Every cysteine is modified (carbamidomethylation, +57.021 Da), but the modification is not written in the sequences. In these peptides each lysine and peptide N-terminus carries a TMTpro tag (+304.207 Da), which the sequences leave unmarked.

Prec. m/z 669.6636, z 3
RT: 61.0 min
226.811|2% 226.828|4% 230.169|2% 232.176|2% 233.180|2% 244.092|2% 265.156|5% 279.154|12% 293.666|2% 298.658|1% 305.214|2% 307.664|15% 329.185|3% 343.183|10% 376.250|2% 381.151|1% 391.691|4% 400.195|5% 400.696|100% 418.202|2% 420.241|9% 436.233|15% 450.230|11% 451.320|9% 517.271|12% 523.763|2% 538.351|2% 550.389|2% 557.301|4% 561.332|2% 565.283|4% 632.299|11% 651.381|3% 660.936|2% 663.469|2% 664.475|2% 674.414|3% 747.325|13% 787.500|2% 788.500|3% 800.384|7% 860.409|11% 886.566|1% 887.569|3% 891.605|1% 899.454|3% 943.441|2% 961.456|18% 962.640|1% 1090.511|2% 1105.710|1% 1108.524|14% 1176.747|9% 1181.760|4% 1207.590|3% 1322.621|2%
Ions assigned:
418.202 → y3 +NER
517.271 → y4 +V
632.299 → y5 +D
747.325 → y6 +D
860.409 → y7 +L
961.456 → y8 +T
1108.524 → y9 +F
1207.590 → y10 +V
1322.621 → y11 +D
420.241 → b1 +D
557.301 → b2 +H
279.154 → b2++
307.664 → b3++ +G
343.183 → b4++ +A
800.384 → b5 +D
400.696 → b5++
899.454 → b6 +V
450.230 → b6++
523.763 → b7++ +F
400.195 → y3-H2O
943.441 → y8-H2O
1090.511 → y9-H2O
298.658 → b3-H2O++
391.691 → b5-H2O++
565.283 → b8-H2O++
244.092 → int. NE
381.151 → int. HGAD
305.214 → whole tag
Match: DHGADVFTLDDVNER
P(correct): 0.99
Formula: C79[13C]7H132N22[15N]2O31
Precursor mass error: +1.2 ppm
Share of listed intensity explained: 76%
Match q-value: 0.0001
Likely interfering peptide: AANIIVK (2+), giving y1 451.320, y2 550.389, b3 561.332, y3 663.469, b4 674.414, b5 787.500, b6 886.566

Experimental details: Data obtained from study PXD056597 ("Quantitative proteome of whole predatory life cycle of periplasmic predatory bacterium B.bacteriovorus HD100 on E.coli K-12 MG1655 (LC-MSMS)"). Sample organism: Bdellovibrio bacteriovorus HD100. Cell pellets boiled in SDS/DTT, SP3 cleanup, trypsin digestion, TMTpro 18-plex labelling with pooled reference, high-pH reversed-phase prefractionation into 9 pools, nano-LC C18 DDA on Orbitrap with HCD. Sample conditions: strain: HD100 and K-12 MG1655; material: cell pellet; genotype: wild type; medium: Ca/HEPES buffer. Proteolysis: trypsin. Acquired on Orbitrap Fusion Lumos.